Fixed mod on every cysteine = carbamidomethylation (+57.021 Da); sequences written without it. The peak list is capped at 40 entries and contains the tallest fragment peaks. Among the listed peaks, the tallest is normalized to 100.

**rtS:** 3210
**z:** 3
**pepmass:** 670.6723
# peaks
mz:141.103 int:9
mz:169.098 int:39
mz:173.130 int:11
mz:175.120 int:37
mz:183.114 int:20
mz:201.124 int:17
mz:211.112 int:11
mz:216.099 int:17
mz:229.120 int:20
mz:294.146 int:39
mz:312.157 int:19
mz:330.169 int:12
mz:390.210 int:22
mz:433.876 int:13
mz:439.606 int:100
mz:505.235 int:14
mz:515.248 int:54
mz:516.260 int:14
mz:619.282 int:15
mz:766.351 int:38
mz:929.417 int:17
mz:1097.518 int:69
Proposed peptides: {"[Formyl]-TVTNAVVTVPAYFNDSQR": "moderate", "TVT[Formyl]NAVVTVPAYFNDSQR": "very low", "T[Formyl]VTNAVVTVPAYFNDSQR": "very low"}
The site of the modification is ambiguous.
Protein: Heat shock cognate 71 kDa protein (HSPA8, P11142) | Measured neutral mass: 2008.995 Da
What each peak is (first sequence):
- 141.103: internal PA-28
- 169.098: internal PA
- 175.120: y1
- 201.124: a2
- 211.112: b2-18
- 216.099: internal TN
- 229.120: b2
- 312.157: b3-18
- 330.169: b3
- 390.210: y3
- 505.235: y4
- 515.248: b5
- 619.282: y5
- 766.351: y6
- 929.417: y7
- 1097.518: y9

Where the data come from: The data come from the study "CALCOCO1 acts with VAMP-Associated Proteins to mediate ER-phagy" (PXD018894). Source species: Homo sapiens. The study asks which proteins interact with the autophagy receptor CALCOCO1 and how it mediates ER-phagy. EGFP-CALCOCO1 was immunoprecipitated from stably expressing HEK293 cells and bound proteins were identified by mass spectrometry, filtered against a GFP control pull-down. Recorded for this sample: strain: Flp-In T-REx HEK293; material: cell lysate; genotype: stable expression of EGFP-CALCOCO1; treatment: bait: EGFP-CALCOCO1; extract: GFP immunoprecipitate. Protein digestion was performed with trypsin. MS/MS on Q Exactive, fragmentation by HCD.